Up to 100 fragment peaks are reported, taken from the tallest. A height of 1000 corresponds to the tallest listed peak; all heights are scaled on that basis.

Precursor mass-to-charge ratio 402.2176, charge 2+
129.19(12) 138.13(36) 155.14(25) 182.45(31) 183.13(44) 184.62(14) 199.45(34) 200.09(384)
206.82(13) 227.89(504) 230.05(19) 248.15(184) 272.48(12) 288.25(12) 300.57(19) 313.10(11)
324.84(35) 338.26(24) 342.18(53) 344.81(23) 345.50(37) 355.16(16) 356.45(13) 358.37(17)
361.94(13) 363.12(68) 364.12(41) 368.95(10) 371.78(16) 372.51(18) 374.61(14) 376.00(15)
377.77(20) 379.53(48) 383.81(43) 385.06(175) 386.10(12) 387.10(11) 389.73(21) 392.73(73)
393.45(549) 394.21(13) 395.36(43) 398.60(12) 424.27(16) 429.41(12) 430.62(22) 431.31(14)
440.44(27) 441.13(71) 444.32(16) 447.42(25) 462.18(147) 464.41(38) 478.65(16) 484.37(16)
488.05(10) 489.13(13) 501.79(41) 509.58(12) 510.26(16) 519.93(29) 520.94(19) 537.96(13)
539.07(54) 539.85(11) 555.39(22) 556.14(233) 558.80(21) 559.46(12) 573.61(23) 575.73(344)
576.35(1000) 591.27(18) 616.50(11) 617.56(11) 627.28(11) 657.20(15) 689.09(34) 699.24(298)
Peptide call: NLNVDTK - 99%
Modified residues: none
Molecular formula: C33H58N10O13
Intensity explained: 58%
Backbone bonds with an ion: 4 of 6
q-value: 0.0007
Protein: Large ribosomal subunit protein uL4 (rplD, A0A2T5IP90)
Residues: 145-151
Taxon: Trichococcus patagoniensis
Stretches of unproven order: N1-L2, T6-K7
Ions assigned:
m/z 200.09: a2
m/z 227.89: b2
m/z 248.15: y2
m/z 342.18: b3
m/z 363.12: y3
m/z 393.45: precursor-H2O++
m/z 441.13: b4
m/z 462.18: y4
m/z 556.14: b5
m/z 576.35: y5

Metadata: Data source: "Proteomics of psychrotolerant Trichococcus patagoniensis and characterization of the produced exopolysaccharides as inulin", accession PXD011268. The sample is from Trichococcus patagoniensis. Conditions of this sample: strain: DSM 18806T; material: cells; treatment: growth at 30 °C; extract: French press lysate, in-gel tryptic digest; fraction: gel slice d. The protease used was trypsin. For these measurements the instrument was LTQ Orbitrap and fragmentation was done by CID. Fragment masses are of low resolution, good to about 0.5 m/z.